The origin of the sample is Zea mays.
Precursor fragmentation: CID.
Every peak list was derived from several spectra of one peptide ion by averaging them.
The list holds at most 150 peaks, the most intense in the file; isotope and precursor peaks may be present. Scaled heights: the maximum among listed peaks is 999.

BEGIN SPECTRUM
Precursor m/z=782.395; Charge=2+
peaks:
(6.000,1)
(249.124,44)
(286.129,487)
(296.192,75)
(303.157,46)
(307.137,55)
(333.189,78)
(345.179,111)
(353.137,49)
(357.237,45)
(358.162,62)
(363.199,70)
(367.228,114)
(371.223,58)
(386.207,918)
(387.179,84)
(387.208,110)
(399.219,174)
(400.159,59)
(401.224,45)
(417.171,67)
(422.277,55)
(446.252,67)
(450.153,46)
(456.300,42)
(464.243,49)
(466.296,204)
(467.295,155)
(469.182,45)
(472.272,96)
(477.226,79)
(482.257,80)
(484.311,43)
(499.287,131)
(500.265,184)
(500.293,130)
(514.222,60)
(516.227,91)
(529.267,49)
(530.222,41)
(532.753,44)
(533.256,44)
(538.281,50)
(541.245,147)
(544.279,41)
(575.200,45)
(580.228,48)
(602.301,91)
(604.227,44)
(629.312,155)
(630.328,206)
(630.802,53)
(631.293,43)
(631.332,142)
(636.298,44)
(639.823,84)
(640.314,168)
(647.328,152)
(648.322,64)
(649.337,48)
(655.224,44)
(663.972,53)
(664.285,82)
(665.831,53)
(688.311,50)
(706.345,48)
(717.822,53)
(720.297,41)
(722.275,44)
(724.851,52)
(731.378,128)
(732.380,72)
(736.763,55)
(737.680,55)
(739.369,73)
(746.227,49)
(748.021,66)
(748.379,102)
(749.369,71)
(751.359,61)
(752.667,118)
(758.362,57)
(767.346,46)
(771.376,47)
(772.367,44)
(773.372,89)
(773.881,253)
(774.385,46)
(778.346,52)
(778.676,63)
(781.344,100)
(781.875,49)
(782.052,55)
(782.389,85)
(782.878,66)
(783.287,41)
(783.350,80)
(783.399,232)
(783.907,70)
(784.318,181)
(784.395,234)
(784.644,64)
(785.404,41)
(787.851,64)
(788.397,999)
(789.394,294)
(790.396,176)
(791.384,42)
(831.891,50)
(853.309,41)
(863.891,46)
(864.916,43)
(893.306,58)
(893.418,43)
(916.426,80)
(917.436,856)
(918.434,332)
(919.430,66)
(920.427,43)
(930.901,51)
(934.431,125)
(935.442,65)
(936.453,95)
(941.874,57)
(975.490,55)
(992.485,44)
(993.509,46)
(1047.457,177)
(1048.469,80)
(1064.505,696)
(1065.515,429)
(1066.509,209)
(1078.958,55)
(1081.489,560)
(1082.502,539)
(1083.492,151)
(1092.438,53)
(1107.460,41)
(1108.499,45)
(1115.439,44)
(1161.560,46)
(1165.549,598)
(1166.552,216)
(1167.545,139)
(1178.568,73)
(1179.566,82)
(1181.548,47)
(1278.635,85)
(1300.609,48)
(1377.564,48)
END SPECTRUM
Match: GEVITFEGTMIPNR (confidence 99%)
Molecular formula: C68H110N18O22S | Calculated monoisotopic mass: 1562.7763 Da | Share of listed intensity explained: 56%
Fragment annotation:
int TF: 249.124
b3+: 286.129
a4+: 371.223
y3+: 386.207
y3+ iso1: 387.208
b4+: 399.219
a5+: 472.272
b5-H2O+: 482.257
y4+: 499.287
b5+: 500.265
y9++: 532.753
y9++ iso1: 533.256
b6-H2O+: 629.312
y5+: 630.328
y11-H2O++: 630.802
y11-NH3++: 631.293
y5+ iso1: 631.332
y11++: 639.823
b6+: 647.328
b6+ iso1: 648.322
y6+: 731.378
y6+ iso1: 732.380
b7-H2O+: 758.362
y7-NH3+: 771.376
y7-NH3+ iso1: 772.367
parent-H2O++: 773.372
parent-NH3++: 773.881
parent-NH3++ iso1: 774.385
parent++: 782.389
parent++ iso1: 782.878
y7+: 788.397
y7+ iso1: 789.394
y7+ iso2: 790.396
b9-H2O+: 916.426
y8+: 917.436
y8+ iso1: 918.434
y8+ iso2: 919.430
y8+ iso3: 920.427
b9+: 934.431
b9+ iso1: 935.442
b10-H2O+: 1047.457
b10-H2O+ iso1: 1048.469
y9+: 1064.505
y9+ iso1: 1065.515
y9+ iso2: 1066.509
y10+: 1165.549
y10+ iso1: 1166.552
y10+ iso2: 1167.545
b11+: 1178.568
b11+ iso1: 1179.566
y11+: 1278.635